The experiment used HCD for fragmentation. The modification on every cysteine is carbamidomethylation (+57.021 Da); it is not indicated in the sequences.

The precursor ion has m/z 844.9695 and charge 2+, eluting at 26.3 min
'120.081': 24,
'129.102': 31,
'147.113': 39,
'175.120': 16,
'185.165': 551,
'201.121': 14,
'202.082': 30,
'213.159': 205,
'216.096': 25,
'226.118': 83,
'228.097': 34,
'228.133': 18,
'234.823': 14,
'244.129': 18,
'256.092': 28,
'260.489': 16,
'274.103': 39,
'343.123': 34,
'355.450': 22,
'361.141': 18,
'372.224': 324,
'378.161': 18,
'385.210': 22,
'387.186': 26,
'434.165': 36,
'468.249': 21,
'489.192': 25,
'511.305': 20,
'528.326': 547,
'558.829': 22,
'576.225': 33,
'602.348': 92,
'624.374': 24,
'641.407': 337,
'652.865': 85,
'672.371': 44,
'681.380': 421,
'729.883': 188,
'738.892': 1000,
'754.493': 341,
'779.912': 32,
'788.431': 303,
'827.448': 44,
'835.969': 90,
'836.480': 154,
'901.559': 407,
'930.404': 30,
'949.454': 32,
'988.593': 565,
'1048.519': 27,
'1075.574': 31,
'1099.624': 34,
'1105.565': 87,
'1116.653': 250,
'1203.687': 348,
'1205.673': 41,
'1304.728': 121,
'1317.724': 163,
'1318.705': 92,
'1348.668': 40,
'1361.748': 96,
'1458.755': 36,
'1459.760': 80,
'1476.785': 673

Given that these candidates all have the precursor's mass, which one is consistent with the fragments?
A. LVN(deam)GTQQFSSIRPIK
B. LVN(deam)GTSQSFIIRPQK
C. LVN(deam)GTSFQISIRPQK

Pick B, LVN(deam)GTSQSFIIRPQK.

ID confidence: very high, 99%
Marked peaks: 147.113 [y1] | 372.224 [y3] | 528.326 [y4] | 641.407 [y5] | 754.493 [y6] | 901.559 [y7] | 988.593 [y8] | 1116.653 [y9] | 558.829 [y9 2+] | 1203.687 [y10] | 602.348 [y10 2+] | 1304.728 [y11] | 652.865 [y11 2+] | 1361.748 [y12] | 681.380 [y12 2+] | 1476.785 [y13] | 738.892 [y13 2+] | 788.431 [y14 2+] | 213.159 [b2] | 385.210 [b4] | 1048.519 [b10] | 1317.724 [b12] | 129.102 [y1-H2O] | 511.305 [y4-NH3] | 624.374 [y5-NH3] | 1099.624 [y9-NH3] | 672.371 [y12-H2O 2+] | 1458.755 [y13-H2O] | 1459.760 [y13-NH3] | 729.883 [y13-H2O 2+] | 779.912 [y14-NH3 2+] | 468.249 [b5-H2O] | 185.165 [a2] | 835.969 [p-H2O 2+] | 216.096 [int(SQ)] | 226.118 [int(PQ)] | 256.092 [int(N(deam)GT-H2O)] | 274.103 [int(N(deam)GT)] | 120.081 [immonium F]